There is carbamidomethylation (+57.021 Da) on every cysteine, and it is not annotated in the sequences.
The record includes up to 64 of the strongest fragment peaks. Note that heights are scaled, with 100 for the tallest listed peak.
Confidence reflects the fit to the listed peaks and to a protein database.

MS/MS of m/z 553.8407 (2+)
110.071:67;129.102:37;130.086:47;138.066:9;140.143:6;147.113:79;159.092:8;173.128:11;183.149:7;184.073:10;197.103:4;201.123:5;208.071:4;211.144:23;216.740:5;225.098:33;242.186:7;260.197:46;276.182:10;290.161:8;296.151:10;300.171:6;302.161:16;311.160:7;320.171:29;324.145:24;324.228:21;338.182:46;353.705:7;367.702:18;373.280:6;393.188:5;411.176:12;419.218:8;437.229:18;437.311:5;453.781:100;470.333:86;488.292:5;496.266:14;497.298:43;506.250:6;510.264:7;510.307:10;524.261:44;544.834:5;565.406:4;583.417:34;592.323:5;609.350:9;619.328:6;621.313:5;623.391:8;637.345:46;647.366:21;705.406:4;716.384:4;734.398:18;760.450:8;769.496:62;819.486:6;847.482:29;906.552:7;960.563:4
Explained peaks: y1 147.113, y2 260.197, y3 373.280, y4 470.333, y5 583.417, y6 769.496, y7 906.552, y7^2 453.781, y8^2 497.298, b2 201.123, b3 338.182, b4 524.261, b5 637.345, b6 734.398, b6^2 367.702, b7 847.482, b8 960.563, y1-H2O 129.102, y1-NH3 130.086, y2-H2O 242.186, y8-H2O^2 488.292, b3-H2O 320.171, b4-H2O 506.250, b6-H2O 716.384, a2 173.128, a4 496.266, a5 609.350, a7 819.486, precursor-H2O^2 544.834, int. LP-CO 183.149, int. SH-CO 197.103, int. LP 211.144, int. SH 225.098, int. HW-CO 296.151, int. WL 300.171, int. HW 324.145, int. LPL 324.228, int. SHW 411.176, int. HWL 437.229, int. LPLI 437.311, int. WLPL 510.307, imm(H) 110.071, imm(W) 159.092
Best candidate: LSHWLPLIK
How sure: almost certain
Lower-ranked matches: nothing close
Modified residues: none; Calculated monoisotopic mass: 1105.6648 Da; Precursor error: +1.8 ppm; Explained intensity: 87%; Bond coverage: 8 of 8; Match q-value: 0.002; Specificity: one end was not made by the enzyme; Stretches of unproven order: none

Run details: The sample under study is from Phaffia rhodozyma. Experimental condition: strain: CBS 6938; material: cells; time: 12 h culture; extract: K-ε-GG ubiquitin remnant peptide enrichment. Digestion: trypsin. Instrument used: Q Exactive HF-X. Fragmentation used: HCD.